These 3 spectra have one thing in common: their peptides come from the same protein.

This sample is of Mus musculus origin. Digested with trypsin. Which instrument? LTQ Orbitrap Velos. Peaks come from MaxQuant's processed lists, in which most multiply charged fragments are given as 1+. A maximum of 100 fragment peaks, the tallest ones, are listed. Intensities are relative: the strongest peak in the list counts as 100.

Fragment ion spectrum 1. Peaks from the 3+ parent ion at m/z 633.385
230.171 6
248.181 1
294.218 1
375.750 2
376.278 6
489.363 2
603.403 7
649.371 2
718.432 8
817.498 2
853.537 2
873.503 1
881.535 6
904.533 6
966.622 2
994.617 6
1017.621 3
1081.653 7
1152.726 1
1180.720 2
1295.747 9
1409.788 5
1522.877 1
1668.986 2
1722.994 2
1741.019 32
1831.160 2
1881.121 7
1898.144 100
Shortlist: {"[TMT6plex]-K[TMT6plex]YMLSVDNLK[TMT6plex]": "high, 99%"}
Peak assignments: 230.171 whole tag; 294.218 b1++; 375.750 b2++; 376.278 y1; 489.363 y2; 603.403 y3; 718.432 y4; 817.498 y5; 853.537 a3; 881.535 b3; 904.533 y6; 966.622 a4; 994.617 b4; 1017.621 y7; 1081.653 b5; 1152.726 a6; 1180.720 b6; 1295.747 b7; 1409.788 b8; 1522.877 b9; 1898.144 precursor

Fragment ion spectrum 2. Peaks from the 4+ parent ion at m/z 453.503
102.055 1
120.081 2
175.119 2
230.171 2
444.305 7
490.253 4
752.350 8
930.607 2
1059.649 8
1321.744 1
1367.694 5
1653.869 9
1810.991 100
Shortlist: {"[TMT6plex]-MEFDEK[TMT6plex]ELRR": "high, 99%"}
Peak assignments: 102.055 imm E; 120.081 imm F; 175.119 y1; 230.171 whole tag; 444.305 y3; 490.253 b2; 752.350 b4; 930.607 y5; 1059.649 y6; 1321.744 y8; 1367.694 b7; 1810.991 precursor

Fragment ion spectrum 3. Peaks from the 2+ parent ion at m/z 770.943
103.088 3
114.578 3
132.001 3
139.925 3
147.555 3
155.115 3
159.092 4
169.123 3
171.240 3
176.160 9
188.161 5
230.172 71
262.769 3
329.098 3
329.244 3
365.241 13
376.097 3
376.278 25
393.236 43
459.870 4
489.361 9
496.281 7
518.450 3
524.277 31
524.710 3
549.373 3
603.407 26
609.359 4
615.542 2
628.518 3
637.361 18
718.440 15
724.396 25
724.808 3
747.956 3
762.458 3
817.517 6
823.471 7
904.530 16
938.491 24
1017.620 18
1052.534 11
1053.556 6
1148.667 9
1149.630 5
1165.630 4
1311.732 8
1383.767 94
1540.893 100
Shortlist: {"[TMT6plex]-YMLSVDNLK[TMT6plex]": "high, 99%"}
Peak assignments: 230.172 whole tag; 365.241 a1; 376.278 y1; 393.236 b1; 489.361 y2; 496.281 a2; 524.277 b2; 603.407 y3; 637.361 b3; 718.440 y4; 724.396 b4; 823.471 b5; 904.530 y6; 938.491 b6; 1017.620 y7; 1052.534 b7; 1148.667 y8; 1165.630 b8; 1540.893 precursor

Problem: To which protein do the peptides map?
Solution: Dynamin-1 (Dnm1, P39053).

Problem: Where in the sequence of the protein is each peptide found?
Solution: MEFDEKELRR (377-386), KYMLSVDNLK (562-571), YMLSVDNLK (563-571).

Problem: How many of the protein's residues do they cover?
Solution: Together they cover 20 out of 867 residues (2%).